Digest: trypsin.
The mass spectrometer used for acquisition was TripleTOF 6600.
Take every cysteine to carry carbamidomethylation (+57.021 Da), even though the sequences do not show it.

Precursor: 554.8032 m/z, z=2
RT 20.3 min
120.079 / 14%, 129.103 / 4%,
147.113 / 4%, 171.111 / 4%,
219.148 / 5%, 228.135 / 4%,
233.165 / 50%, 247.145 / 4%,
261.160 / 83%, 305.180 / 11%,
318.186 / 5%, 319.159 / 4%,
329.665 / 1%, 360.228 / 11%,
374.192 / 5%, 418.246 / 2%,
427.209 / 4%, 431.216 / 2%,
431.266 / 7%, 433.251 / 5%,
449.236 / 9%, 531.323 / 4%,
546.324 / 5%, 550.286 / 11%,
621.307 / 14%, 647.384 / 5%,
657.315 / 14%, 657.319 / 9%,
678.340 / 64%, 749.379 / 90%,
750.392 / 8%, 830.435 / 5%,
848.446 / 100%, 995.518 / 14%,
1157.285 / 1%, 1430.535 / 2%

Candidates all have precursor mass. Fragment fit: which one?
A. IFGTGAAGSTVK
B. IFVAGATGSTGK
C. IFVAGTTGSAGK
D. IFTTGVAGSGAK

Chosen: B (IFVAGATGSTGK).

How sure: almost certain
Marked peaks: 120.08 is immonium F, 129.10 is y1-H2O, 147.11 is y1, 171.11 is int. VA, 219.15 is int. FV-CO, 228.14 is int. VAG, 233.17 is a2, 247.15 is int. FV, 261.16 is b2, 305.18 is y3, 360.23 is b3, 431.27 is b4, 449.24 is y5, 550.29 is y6, 678.34 is y8, 749.38 is y9, 830.44 is y10-H2O, 848.45 is y10, 995.52 is y11